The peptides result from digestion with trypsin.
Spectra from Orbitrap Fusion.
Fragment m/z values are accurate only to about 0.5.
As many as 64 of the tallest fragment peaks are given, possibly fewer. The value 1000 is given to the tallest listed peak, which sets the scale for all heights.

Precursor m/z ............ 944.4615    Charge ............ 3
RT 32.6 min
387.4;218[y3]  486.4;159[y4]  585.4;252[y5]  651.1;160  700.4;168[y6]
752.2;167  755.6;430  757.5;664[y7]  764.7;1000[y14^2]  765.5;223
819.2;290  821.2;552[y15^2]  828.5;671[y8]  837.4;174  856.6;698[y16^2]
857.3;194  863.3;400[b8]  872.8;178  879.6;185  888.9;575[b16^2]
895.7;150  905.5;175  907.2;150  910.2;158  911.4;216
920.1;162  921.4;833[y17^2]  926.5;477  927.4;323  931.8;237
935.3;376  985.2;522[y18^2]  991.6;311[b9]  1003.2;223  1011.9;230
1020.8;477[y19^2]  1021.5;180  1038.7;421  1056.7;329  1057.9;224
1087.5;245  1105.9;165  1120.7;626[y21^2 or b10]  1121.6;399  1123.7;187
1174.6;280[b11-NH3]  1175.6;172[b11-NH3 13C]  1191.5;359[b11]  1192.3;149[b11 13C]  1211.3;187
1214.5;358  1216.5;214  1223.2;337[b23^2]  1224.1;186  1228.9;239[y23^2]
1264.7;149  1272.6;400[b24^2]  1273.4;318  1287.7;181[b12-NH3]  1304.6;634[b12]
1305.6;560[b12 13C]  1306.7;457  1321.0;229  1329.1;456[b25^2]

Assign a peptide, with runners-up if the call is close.
VFESEEAAQEAINNDEINAGDVVVIR
Assignment confidence: almost certain

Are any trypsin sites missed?
Zero.

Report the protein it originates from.
Dihydroxy-acid dehydratase (ilvD, A0ABT5USW9), residues 405 to 430.

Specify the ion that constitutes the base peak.
m/z 764.7, ion y14^2, the last 14 residues (NNDEINAGDVVVIR), charge 2+.